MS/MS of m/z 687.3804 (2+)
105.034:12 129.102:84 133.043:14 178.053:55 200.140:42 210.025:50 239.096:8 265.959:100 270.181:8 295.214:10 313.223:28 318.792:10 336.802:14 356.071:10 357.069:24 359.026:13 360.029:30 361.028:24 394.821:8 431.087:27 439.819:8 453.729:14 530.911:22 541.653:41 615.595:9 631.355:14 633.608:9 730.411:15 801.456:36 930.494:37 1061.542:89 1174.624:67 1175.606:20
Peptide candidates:
1. AKIMEAVNVVGSR (high)
Modified residues: none
Formula: C58H104N18O18S
Monoisotopic mass: 1372.7497 Da
Precursor mass error: -2.5 ppm
Cleavages seen: 5 of 12
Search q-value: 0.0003
Neutral mass: 1372.746 Da
Residues the ladder does not order: A1-K2, A6-V7, N8-R13
Ions assigned:
| m/z | ion |
|---|---|
| 1061.542 | y10 |
| 1174.624 | y11 |
| 200.140 | b2 |
| 930.494 | y9 |
| 801.456 | y8 |
| 313.223 | b3 |
| 631.355 | y6 |
| 295.214 | b3-H2O |

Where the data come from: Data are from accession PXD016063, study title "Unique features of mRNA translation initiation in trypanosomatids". Species in the dataset: Leishmania tarentolae and Trypanosoma cruzi strain CL Brener. The peptides result from digestion with trypsin. Tandem mass spectra were obtained on Q Exactive.